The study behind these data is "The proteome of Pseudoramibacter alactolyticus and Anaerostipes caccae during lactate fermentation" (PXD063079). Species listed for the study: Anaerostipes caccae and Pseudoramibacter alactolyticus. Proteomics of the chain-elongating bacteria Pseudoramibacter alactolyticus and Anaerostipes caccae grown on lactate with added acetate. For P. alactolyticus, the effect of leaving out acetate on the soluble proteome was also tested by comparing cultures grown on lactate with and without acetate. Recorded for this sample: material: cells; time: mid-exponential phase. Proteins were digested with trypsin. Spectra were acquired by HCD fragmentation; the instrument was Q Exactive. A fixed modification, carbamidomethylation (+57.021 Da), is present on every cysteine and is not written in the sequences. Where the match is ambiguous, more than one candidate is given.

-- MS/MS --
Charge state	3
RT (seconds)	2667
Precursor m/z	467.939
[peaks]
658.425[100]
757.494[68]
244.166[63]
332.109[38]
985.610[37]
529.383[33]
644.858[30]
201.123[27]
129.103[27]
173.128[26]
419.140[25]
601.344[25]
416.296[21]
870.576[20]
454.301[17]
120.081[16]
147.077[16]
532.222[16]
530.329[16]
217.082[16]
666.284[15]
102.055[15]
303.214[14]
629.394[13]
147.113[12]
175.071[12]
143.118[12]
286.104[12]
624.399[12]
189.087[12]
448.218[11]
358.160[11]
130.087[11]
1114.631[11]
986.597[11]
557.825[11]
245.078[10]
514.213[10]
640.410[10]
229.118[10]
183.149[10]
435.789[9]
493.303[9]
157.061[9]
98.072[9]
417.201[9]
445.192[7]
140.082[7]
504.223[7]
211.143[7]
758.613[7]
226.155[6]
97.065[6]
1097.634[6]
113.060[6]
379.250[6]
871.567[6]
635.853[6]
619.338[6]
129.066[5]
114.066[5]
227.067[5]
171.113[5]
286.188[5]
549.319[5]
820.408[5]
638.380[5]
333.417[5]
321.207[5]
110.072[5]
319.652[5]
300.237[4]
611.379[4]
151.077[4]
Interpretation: ISSEDLVELIRK
Match probability: 0.99
Next best: none close
Mods: none; Theoretical neutral mass: 1400.7875 Da; Bond coverage: 11 of 11; Source protein: S-adenosylmethionine synthase (metK, B0MHW8); Location: 343-354; Taxon: Anaerostipes caccae; Order taken from the database: none
Marked peaks:
y1 +K	147.11
y2 +R	303.21
y3 +I	416.30
y4 +L	529.38
y5 +E	658.43
y6 +V	757.49
y6++	379.25
y7 +L	870.58
y7++	435.79
y8 +D	985.61
y8++	493.30
y9 +E	1114.63
y9++	557.83
y10++ +S	601.34
y11++ +S	644.86
b2 +IS	201.12
b4 +SE	417.20
b5 +D	532.22
y1-H2O	129.10
y1-NH3	130.09
y2-NH3	286.19
y5-H2O	640.41
y5-NH3++	321.21
y9-NH3	1097.63
y9-NH3++	549.32
y11-H2O++	635.85
b5-H2O	514.21
b11-H2O++	619.34
a2	173.13
internal-SS-CO	147.08
internal-SS-H2O	157.06
internal-SS	175.07
internal-SE-CO	189.09
internal-SE	217.08
internal-ED-H2O	227.07
internal-DL	229.12
internal-ED	245.08
internal-SED	332.11
internal-EDL	358.16
internal-SSED	419.14
internal-SEDL	445.19
immonium E	102.06